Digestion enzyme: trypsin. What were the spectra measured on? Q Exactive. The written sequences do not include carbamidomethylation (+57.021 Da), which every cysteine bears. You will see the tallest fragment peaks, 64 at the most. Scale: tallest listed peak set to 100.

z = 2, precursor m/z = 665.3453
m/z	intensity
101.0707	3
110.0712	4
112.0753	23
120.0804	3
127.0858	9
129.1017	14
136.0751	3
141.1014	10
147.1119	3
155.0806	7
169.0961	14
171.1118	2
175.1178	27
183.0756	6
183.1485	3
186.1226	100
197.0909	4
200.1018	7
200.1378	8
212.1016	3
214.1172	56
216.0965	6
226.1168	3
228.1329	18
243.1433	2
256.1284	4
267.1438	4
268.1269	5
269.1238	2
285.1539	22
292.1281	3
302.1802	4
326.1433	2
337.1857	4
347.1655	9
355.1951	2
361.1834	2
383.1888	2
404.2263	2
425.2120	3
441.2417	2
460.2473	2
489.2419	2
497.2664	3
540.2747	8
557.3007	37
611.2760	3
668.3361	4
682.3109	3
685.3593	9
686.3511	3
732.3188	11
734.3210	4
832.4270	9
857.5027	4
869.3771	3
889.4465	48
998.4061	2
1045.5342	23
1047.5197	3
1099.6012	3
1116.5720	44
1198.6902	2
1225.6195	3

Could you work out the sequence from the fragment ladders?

Precursor: m/z 665.3453; charge: 2+; neutral mass: 1328.676 Da.

y ladder from the C-terminus, baseline water + proton = 19.018:
y1 175.1178: +156.1000 = R
y3 347.1655: +172.0477 = a gap that may be D + G (this step gives no order)
y4 460.2473: +113.0818 = L/I
y5 557.3007: +97.0534 = P
y6 685.3593: +128.0586 = Q
y7 832.4270: +147.0677 = F
y8 889.4465: +57.0195 = G
y? 1045.5342: +156.0877 = a gap that may be R, or G + V (this step gives no order)
y? 1116.5720: +71.0378 = A
Step from the last y ion to MH+: 213.11 = a gap that may be G + R, or N + V (this step gives no order)

The b series is read from the N-terminus and starts from a proton (1.007):
b2 214.1172: +213.1099 = a gap that may be G + R, or N + V (this step gives no order)
b3 285.1539: +71.0367 = A
b? 441.2417: +156.0878 = a gap that may be R, or G + V (this step gives no order)

Together the steps give (213.1099 Da)A(156.0878 Da)GFQPL(172.0477 Da)R, with each open stretch written as its mass. L stands for leucine or isoleucine, which have the same mass.

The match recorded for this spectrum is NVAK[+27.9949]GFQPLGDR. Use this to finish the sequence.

The gap of 213.1099 is NV, calculated 213.111.
The gap of 156.0878 is K[+27.9949], calculated 156.090.
The gap of 172.0477 is GD, calculated 172.048.
Total: 1328.684 Da calculated, 1328.676 Da from the precursor.

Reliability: 0.90
Fragment ions: 186.1226 a2, 214.1172 b2, 889.4465 y8, 1116.5720 y10, 557.3007 y5, 175.1178 y1, 1045.5342 y9, 285.1539 b3, 228.1329 internal AK[+27.9949], 832.4270 y7, 685.3593 y6, 347.1655 y3, 200.1378 internal AK[+27.9949]-CO, 540.2747 y5-NH3, 268.1269 b3-NH3, 668.3361 y6-NH3, 267.1438 b3-H2O, 197.0909 b2-NH3, 226.1168 internal QP, 101.0707 imm. Q, 120.0804 imm. F, 383.1888 internal PLGD, 460.2473 y4, 171.1118 internal VA, 441.2417 b4, 361.1834 internal K[+27.9949]GF, 489.2419 internal K[+27.9949]GFQ